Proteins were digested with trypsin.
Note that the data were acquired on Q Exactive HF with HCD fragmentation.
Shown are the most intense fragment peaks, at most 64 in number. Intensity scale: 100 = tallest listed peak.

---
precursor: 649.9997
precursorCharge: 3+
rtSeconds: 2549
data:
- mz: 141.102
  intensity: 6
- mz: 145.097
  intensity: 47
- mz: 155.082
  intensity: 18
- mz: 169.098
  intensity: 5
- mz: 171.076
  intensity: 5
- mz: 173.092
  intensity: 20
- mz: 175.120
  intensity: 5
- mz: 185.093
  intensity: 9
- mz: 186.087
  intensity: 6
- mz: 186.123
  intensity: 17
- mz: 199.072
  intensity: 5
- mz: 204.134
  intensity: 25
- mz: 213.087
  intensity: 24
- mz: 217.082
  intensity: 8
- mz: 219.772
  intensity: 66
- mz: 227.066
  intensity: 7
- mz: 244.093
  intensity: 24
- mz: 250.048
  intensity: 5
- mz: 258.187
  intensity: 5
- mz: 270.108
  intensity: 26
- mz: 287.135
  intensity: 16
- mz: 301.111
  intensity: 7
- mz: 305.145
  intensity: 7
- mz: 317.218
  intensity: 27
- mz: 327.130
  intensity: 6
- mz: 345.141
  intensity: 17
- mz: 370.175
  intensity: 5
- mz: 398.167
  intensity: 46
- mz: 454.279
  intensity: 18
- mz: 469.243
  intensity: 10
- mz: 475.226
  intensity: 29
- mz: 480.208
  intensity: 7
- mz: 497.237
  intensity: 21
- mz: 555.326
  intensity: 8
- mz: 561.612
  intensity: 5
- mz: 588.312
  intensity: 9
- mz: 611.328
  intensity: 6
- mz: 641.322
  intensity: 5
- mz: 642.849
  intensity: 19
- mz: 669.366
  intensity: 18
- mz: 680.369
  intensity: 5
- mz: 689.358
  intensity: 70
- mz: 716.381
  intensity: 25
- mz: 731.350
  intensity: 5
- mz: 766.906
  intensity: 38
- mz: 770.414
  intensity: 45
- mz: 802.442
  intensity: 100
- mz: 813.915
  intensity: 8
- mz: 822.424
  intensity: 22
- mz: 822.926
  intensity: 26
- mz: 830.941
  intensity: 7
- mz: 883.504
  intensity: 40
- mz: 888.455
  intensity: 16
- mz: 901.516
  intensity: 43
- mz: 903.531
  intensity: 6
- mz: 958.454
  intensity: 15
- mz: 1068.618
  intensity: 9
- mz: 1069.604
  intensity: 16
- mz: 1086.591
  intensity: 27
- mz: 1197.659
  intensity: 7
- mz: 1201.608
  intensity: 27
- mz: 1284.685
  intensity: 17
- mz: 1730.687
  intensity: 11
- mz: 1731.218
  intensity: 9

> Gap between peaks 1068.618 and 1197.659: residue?
Here the gap is 129.041, a match for glutamate (E) with its residue mass of 129.043.

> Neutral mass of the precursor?
M = (m/z − 1.00728) × 3 = 1946.977 Da.

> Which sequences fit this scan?
  ATDQTFSEK[+57.0215]LTNTHLGK: probable

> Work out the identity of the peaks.
145.097 [a2], 398.167 [b4-H2O], 770.414 [y7], 883.504 [y8], 766.906 [y13++], 317.218 [y3], 270.108 [b3-H2O], 822.926 [y14-NH3++ iso1], 716.381 [y12++], 204.134 [y2], 244.093 [DQ internal], 822.424 [y14-NH3++], 173.092 [b2], 642.849 [y11++], 155.082 [b2-H2O], 669.366 [y6], 454.279 [y4], 1284.685 [y11], 345.141 [TDQ internal], 186.123 [y2-H2O], 888.455 [y15++], 1068.618 [y9], 555.326 [y5], 217.082 [TD internal], 830.941 [y14++], 1197.659 [y10], 327.130 [TDQ-H2O internal], 199.072 [TD-H2O internal]

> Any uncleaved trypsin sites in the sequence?
Missed sites: 0.

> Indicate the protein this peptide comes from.
Myosin heavy chain, muscle (Mhc, P05661), residues 542 to 558; it is shared, with other genes numbering 2.

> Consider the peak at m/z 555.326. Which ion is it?
The ion y5 accounts for m/z 555.326: the last 5 residues (THLGK), charge 1+.

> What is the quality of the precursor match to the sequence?
The calculated value is m/z 649.9972, and the resulting error is +3.8 ppm.